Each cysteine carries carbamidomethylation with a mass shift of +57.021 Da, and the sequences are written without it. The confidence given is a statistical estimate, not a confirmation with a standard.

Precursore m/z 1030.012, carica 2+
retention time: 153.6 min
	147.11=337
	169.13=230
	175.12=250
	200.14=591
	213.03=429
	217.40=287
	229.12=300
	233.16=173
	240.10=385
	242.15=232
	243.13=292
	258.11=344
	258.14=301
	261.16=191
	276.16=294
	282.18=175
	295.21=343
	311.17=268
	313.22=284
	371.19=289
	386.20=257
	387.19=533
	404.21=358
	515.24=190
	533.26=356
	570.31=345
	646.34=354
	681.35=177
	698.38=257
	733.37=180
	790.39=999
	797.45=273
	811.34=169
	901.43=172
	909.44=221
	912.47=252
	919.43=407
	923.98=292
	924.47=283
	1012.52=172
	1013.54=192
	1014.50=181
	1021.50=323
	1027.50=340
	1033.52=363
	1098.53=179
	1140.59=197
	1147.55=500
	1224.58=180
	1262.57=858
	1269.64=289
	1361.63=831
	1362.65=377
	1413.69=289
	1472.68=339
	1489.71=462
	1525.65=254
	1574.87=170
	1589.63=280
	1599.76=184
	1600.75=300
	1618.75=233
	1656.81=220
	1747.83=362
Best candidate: AKLEQQVDDLEGSLEQEK (0.99)
Formula: C86H143N23O35 | Matched intensity: 65% | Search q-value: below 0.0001 | Measured neutral mass: 2058.009 Da
Matched peaks: 790.39 y7, 1262.57 y11, 1361.63 y12, 200.14 b2, 387.19 y3-NH3, 1147.55 y10, 919.43 y8, 240.10 internal-EQ-H2O, 404.21 y3, 533.26 y4, 646.34 y5, 258.11 internal-EQ, 295.21 b3-H2O, 1027.50 b9, 1472.68 y13-NH3, 147.11 y1, 1021.50 precursor-NH3++, 258.14 y2-H2O, 229.12 internal-DL, 1600.75 y14-H2O iso1, 276.16 y2, 243.13 internal-LE, 371.19 internal-LEQ, 1269.64 b11, 1413.69 b13, 313.22 b3, 797.45 b7, 698.38 b6, 386.20 y3-H2O, 912.47 b8, 1140.59 b10, 515.24 y4-H2O, 1599.76 y14-H2O, 1014.50 y9-H2O, 733.37 y6, 681.35 b6-NH3, 901.43 y8-H2O

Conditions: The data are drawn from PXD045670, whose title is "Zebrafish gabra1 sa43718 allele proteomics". The sample was taken from Danio rerio. Sample conditions: material: whole brain homogenate. Enzyme used for proteolysis: trypsin. Acquisition was done on Q Exactive.